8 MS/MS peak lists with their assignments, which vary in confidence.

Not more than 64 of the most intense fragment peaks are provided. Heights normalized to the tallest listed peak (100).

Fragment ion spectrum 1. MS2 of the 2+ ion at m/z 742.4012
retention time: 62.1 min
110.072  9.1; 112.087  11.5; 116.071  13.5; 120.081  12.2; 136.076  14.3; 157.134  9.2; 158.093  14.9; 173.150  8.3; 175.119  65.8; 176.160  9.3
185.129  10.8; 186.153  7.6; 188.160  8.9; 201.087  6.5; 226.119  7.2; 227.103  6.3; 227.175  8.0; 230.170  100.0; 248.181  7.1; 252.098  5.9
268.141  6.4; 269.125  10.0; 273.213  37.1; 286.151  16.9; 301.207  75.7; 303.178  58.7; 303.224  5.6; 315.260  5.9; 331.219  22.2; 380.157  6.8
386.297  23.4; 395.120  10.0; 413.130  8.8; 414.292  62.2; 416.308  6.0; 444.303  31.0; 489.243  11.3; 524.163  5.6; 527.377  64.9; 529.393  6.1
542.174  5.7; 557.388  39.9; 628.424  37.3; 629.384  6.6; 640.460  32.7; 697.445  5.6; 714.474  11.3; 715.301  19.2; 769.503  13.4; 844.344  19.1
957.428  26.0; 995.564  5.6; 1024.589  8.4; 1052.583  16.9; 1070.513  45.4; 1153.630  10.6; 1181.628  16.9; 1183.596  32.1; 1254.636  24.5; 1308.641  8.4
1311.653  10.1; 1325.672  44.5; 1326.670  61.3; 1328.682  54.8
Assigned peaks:
y1 +R 175.119
y2 +Q 303.178
y4 +GE 489.243
y6 +D[Dehydrated]E 715.301
y7 +E 844.344
y8 +I 957.428
y9 +L 1070.513
y10 +I 1183.596
b1 +[TMT6plex]-A 301.207
b2 +I 414.292
b3 +L 527.377
b4 +I 640.460
b5 +E 769.503
b7 +D[Dehydrated]E 995.564
b8 +G 1052.583
b9 +E 1181.628
y1-NH3 158.093
y2-NH3 286.151
a1 273.213
a2 386.297
a8 1024.589
a9 1153.630
int IL 227.175
int ED[Dehydrated]EG 413.130
R-NH3 immonium 112.087
whole tag 230.170
Proposed peptide: [TMT6plex]-AILIED[Dehydrated]EGEQR
Chance of being right: 0.80
Lower-ranked matches: [TMT6plex]-AILIEDE[Dehydrated]GEQR, 0.10
The fragments leave the site open.
Neutral mass: 1482.788 Da

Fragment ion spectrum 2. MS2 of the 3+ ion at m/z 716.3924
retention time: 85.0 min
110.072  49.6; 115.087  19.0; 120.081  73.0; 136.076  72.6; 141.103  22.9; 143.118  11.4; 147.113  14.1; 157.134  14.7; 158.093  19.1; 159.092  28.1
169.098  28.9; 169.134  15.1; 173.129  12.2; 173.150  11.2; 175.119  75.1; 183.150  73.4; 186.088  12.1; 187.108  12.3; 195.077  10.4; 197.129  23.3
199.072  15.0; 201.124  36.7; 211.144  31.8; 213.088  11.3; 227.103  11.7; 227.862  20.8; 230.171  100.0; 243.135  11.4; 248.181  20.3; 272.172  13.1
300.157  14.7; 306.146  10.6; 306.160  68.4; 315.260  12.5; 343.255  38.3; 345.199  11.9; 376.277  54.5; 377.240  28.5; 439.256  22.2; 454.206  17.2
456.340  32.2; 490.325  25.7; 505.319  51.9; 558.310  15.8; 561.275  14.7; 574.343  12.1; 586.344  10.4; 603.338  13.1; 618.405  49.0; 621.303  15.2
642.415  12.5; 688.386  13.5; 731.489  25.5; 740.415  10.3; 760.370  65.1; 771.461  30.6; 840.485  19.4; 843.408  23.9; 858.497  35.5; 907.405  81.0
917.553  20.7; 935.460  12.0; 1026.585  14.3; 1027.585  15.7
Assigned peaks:
y1 +R 175.119
y2 +M 306.160
y5 +TVD 621.303
y8 +NTV 935.460
b1 +[TMT6plex]-I 343.255
b2 +I 456.340
b3 +W 642.415
b4 +E 771.461
b5 +S 858.497
b7 +PA 1026.585
y1-NH3 158.093
b5-H2O 840.485
a1 315.260
W immonium 159.092
whole tag 230.171
b7 13C 1027.585
Proposed peptide: [TMT6plex]-IIWESPAIANTVTVDMR picked at isotope +2
Chance of being right: 0.99
Cleavages seen: 10 of 16
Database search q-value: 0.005
Neutral mass: 2146.155 Da (M+2 peak)
Order not fixed by the main ion series: P6-A7, I8-A9, N10-V12, T13-D15

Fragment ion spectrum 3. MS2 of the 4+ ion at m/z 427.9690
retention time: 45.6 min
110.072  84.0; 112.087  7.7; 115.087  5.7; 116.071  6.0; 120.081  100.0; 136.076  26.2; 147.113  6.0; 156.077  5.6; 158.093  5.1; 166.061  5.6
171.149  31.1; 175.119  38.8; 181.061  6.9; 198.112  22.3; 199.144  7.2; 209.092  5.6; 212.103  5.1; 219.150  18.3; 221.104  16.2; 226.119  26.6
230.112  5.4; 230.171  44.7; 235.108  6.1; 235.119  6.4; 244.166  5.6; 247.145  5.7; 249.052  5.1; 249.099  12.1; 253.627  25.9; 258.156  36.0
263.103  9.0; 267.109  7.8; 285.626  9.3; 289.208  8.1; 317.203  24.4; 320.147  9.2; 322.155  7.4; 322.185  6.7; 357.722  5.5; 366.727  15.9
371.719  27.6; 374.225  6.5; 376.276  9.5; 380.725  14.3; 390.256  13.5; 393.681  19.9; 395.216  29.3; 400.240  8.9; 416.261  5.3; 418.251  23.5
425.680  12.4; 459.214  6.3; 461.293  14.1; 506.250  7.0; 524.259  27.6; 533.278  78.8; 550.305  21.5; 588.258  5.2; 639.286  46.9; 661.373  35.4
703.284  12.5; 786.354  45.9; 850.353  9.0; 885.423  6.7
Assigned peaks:
y1 +R 175.119
y2 +M[Oxidation] 322.155
y3 +H 459.214
y3²⁺ 230.112
y4 +E 588.258
y5 +D 703.284
y6 +F 850.353
y6²⁺ 425.680
b4 661.373
b5²⁺ +V 380.725
y1-NH3 158.093
y2-CH4SO 258.156
y3-CH4SO 395.216
y3-CH4SO²⁺ 198.112
y4-CH4SO 524.259
y4-H2O²⁺ 285.626
y5-CH4SO 639.286
y6-CH4SO 786.354
y6-CH4SO²⁺ 393.681
y7-CH4SO 885.423
b4-H2O²⁺ 322.185
b5-H2O²⁺ 371.719
H immonium 110.072
R-NH3 immonium 112.087
F immonium 120.081
whole tag 230.171
Proposed peptide: STDK[TMT6plex]VVFDEHM[Oxidation]R
Chance of being right: 0.98
Cleavages seen: 8 of 11
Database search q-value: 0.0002
Neutral mass: 1707.847 Da
Order not fixed by the main ion series: S1-K4

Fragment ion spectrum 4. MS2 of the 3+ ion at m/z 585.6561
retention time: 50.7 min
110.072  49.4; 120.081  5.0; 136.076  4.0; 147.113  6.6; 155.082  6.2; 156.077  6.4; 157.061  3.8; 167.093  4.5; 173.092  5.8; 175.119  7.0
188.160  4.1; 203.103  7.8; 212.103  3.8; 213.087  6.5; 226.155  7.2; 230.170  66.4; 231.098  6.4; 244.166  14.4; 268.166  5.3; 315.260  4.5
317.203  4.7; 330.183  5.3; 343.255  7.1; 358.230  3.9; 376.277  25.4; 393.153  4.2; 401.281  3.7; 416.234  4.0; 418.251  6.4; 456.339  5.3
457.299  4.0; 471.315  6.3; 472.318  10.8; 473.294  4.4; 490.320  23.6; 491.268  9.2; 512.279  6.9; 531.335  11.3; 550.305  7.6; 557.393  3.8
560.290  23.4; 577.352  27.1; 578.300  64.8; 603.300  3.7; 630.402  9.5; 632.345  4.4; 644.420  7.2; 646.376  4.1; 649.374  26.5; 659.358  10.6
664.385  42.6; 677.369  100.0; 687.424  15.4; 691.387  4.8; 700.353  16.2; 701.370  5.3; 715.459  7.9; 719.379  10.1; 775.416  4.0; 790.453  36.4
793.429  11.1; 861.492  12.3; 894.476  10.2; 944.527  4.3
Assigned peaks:
y1 +K[TMT6plex] 376.277
y2 +N 490.320
y3 +S 577.352
y4 +S 664.385
y5 +E 793.429
y6 +T 894.476
b1 +[TMT6plex]-S 317.203
b3 +SS 491.268
b4 +S 578.300
b5 +V 677.369
b6 +L 790.453
b7 +A 861.492
y2-NH3 473.294
y4-H2O 646.376
y5-H2O 775.416
b4-H2O 560.290
b5-H2O 659.358
b8-H2O 944.527
a4 550.305
a5 649.374
int AT-H2O 155.082
int AT 173.092
int TE-CO 203.103
int TE-H2O 213.087
int TE 231.098
whole tag 230.170
Proposed peptide: [TMT6plex]-SSSSVLATESSNK[TMT6plex]
Chance of being right: 0.99
Cleavages seen: 11 of 12
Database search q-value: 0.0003
Neutral mass: 1753.946 Da
Cleavage: one end was not made by the enzyme
Order not fixed by the main ion series: none

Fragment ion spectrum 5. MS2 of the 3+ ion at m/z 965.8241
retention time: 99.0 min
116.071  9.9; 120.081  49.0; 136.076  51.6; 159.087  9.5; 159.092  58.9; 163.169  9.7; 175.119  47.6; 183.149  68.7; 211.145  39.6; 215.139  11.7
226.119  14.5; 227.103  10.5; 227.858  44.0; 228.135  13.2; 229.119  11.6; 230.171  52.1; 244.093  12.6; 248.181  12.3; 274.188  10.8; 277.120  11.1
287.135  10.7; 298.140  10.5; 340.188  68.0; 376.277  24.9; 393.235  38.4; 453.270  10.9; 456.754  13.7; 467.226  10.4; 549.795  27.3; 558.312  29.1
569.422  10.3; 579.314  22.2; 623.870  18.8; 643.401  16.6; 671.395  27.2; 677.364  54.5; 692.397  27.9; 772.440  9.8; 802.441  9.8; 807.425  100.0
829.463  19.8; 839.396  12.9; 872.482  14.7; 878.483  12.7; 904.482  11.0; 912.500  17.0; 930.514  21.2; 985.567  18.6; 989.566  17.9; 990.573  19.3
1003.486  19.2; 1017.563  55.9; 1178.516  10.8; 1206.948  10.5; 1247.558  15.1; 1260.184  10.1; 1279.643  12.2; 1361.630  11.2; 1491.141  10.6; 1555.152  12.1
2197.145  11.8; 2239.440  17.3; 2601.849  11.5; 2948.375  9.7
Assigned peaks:
y1 +R 175.119
y3 +YE 467.226
y5 +PI 677.364
b1 +[TMT6plex]-Y 393.235
b2 +W 579.314
b3 +L 692.397
b4 +D 807.425
b5 +P 904.482
b6 +L 1017.563
y2-NH3 287.135
y8-CH4SO 1003.486
y10-CH4SO 1247.558
a6 989.566
int PIE 340.188
int LPIE 453.270
Y immonium 136.076
W immonium 159.092
whole tag 230.171
a6 13C 990.573
Proposed peptide: [TMT6plex]-YWLDPLPIELIEDM[Oxidation]NEPIYER picked at isotope +2
Chance of being right: 0.85
Cleavages seen: 9 of 20
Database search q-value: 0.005
Neutral mass: 2894.450 Da (M+2 peak)
Order not fixed by the main ion series: P7-E16, P17-I18, Y19-E20

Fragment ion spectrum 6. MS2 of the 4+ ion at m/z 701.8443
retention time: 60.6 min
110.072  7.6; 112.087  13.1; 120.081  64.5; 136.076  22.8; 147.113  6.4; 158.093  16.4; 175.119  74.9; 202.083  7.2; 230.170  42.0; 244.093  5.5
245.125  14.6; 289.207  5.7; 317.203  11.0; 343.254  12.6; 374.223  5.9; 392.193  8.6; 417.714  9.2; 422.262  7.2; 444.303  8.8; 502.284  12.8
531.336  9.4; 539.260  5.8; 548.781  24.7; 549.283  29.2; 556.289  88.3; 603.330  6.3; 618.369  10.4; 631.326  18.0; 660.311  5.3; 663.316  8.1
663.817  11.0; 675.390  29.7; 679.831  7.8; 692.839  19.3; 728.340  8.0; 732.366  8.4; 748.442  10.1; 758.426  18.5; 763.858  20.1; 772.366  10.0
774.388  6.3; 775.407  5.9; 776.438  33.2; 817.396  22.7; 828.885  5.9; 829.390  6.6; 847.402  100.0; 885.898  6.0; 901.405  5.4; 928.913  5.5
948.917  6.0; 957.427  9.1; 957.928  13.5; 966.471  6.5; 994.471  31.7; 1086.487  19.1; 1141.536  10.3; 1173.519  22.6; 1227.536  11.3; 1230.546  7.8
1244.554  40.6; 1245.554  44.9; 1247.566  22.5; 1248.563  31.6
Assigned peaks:
y1 +R 175.119
y6²⁺ 417.714
y8²⁺ +YV 548.781
y10²⁺ +N[Deamidated]D 663.817
y11²⁺ +E 728.340
y12²⁺ +A 763.858
y15²⁺ +SNE 928.913
y16²⁺ +G 957.427
y22²⁺ 1230.546
b1 +[TMT6plex]-L 343.254
b2 +T 444.303
b3 +S 531.336
b4 +S 618.369
b5 +G 675.390
b6 +T 776.438
y1-NH3 158.093
y4-H2O 556.289
y6-NH3 817.396
y16-NH3²⁺ 948.917
b6-H2O 758.426
a6 748.442
int PYRQD 660.311
R-NH3 immonium 112.087
Y immonium 136.076
whole tag 230.170
y8²⁺ 13C 549.283
y16²⁺ 13C 957.928
Proposed peptide: [TMT6plex]-LTSSGTLGSNEAEN[Deamidated]DYVPYRQDR picked at isotope +2
Chance of being right: 0.60
Lower-ranked matches: [TMT6plex]-LTSSGTLGSN[Deamidated]EAENDYVPYRQDR picked at isotope +2, 0.20; [TMT6plex]-LTSSGTLGSNEAENDYVPYRQDR picked at isotope +3, 0.05
A deamidated peptide is hard to tell from a heavier isotope of the unmodified one.
Neutral mass: 2803.348 Da (M+2 peak)

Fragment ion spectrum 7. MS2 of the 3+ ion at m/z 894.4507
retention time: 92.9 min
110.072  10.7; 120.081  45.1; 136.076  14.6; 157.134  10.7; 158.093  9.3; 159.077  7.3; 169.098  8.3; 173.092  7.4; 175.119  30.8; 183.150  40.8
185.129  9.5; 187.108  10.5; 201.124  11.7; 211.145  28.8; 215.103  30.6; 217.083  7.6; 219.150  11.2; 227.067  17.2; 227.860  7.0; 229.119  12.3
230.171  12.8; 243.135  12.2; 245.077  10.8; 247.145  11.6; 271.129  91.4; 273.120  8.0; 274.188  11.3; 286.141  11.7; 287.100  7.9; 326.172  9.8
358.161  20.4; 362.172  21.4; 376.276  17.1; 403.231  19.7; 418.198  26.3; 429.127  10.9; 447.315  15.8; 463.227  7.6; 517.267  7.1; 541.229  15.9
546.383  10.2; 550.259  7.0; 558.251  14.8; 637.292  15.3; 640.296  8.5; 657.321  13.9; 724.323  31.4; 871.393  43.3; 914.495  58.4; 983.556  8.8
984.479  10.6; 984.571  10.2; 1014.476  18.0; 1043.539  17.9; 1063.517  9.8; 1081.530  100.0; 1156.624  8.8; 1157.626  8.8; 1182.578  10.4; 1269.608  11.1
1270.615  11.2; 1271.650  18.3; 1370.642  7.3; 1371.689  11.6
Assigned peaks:
y1 +R 175.119
y5 463.227
y6 +S 550.259
y7 +S 637.292
y8 +S 724.323
y9 +F 871.393
y10 +L 984.479
y11 +P 1081.530
y12 +T 1182.578
y13 +S 1269.608
b2 +VD 215.103
b3 +A 286.141
b6 +TGN 558.251
b7 +V 657.321
b10 +LED 1014.476
y1-NH3 158.093
y11-H2O 1063.517
b6-NH3 541.229
b7-NH3 640.296
a2 187.108
int IA-CO 157.134
int TG 159.077
int AT 173.092
int PL-CO 183.150
int IA 185.129
int DI-CO 201.124
int PL 211.145
int ED-CO 217.083
int ED-H2O 227.067
int DI 229.119
int LE 243.135
int ED 245.077
int TGN 273.120
int LED 358.161
F immonium 120.081
y13 13C 1270.615
Proposed peptide: VDATGNVLEDIALTSTPLFSSSSGGSR
Chance of being right: 0.99
Cleavages seen: 15 of 26
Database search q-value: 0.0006
Neutral mass: 2680.330 Da
Order not fixed by the main ion series: V1-D2, T4-N6, L8-D10, I11-T14, S23-S26

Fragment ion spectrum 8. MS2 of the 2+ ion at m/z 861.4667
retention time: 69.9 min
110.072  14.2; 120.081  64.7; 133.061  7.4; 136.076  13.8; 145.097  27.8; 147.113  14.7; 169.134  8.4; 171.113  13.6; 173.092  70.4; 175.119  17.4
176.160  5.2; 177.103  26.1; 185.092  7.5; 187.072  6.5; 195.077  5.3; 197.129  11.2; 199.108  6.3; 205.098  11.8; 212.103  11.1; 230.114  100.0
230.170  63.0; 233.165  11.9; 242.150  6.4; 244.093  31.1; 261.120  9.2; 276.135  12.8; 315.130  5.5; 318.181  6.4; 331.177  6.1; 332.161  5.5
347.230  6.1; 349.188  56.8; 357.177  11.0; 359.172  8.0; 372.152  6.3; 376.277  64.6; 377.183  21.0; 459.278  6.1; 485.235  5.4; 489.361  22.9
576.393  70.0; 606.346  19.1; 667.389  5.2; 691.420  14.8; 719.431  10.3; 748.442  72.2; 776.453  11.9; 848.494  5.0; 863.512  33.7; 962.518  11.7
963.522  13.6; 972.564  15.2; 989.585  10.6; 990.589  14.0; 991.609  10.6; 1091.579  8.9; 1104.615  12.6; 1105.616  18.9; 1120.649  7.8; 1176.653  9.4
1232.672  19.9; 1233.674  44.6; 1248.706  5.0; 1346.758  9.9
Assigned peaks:
y1 +K[TMT6plex] 376.277
y2 +L 489.361
y3 +S 576.393
y4 +D 691.420
y5 +G 748.442
y7 +QL 989.585
y8 +D 1104.615
y10 +GA 1232.672
b2 +TA 173.092
b3 +G 230.114
b4 +F 377.183
y7-NH3 972.564
b3-H2O 212.103
b4-H2O 359.172
a2 145.097
a4 349.188
int IG 171.113
int GF-CO 177.103
int AD 187.072
int GF 205.098
int QL 242.150
int DQ 244.093
int AGF 276.135
int ADQ 315.130
int GFI 318.181
int DQL 357.177
int GADQ 372.152
F immonium 120.081
whole tag 230.170
Proposed peptide: TAGFIGADQLGDSLK[TMT6plex]
Chance of being right: 0.99
Cleavages seen: 11 of 14
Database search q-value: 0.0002
Neutral mass: 1720.919 Da
Order not fixed by the main ion series: T1-A2, G6-A7, Q9-L10

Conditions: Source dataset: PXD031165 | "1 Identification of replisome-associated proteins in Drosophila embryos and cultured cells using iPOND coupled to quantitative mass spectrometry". The biological source of the sample is Drosophila melanogaster. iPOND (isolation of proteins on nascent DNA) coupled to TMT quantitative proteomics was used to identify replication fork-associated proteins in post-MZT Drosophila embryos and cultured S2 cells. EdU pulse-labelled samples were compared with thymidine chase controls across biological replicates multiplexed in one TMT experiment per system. Recorded for this sample: extract: iPOND streptavidin pull-down of EdU-labelled nascent chromatin; multiplexed conditions: EdU pulse and thymidine chase replicates. The proteins underwent trypsin digestion. Frag. method: HCD.